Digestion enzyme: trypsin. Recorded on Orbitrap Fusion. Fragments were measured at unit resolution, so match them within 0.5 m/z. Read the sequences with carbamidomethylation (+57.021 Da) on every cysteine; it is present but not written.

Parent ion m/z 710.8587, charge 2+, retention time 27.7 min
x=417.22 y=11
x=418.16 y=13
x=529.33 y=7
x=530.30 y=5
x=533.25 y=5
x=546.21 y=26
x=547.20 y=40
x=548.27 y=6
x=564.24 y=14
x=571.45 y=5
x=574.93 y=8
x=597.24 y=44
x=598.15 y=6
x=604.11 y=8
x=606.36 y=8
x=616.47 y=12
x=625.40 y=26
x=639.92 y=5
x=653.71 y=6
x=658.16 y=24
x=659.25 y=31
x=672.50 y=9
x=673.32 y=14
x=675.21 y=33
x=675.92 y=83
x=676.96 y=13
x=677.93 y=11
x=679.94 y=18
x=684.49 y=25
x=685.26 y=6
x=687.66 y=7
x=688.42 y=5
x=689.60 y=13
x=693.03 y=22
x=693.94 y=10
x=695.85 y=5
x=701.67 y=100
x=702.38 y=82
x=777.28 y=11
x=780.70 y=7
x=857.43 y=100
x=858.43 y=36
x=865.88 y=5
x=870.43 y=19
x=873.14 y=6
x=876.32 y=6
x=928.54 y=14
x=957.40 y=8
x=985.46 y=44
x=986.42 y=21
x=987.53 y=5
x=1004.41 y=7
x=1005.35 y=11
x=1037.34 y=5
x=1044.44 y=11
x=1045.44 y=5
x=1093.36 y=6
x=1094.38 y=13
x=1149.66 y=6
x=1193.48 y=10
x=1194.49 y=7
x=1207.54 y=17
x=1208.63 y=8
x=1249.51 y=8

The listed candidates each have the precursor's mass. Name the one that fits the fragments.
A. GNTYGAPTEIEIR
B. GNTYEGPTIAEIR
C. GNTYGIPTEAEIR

It is A, GNTYGAPTEIEIR. Match counts for b and y ions: 11 for A, 7 for B and 8 for C.

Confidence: 0.99
Peak annotations: 417.22 y3, 418.16 b4-H2O, 530.30 y4, 546.21 b6-H2O, 547.20 b6-NH3, 548.27 b6-NH3 isotope, 564.24 b6, 574.93 y10++, 616.47 y11-H2O++, 625.40 y11++, 659.25 y5, 673.32 y12-H2O++, 701.67 precursor-H2O++, 857.43 y7, 858.43 y7 isotope, 928.54 y8, 985.46 y9, 1004.41 b10, 1249.51 y11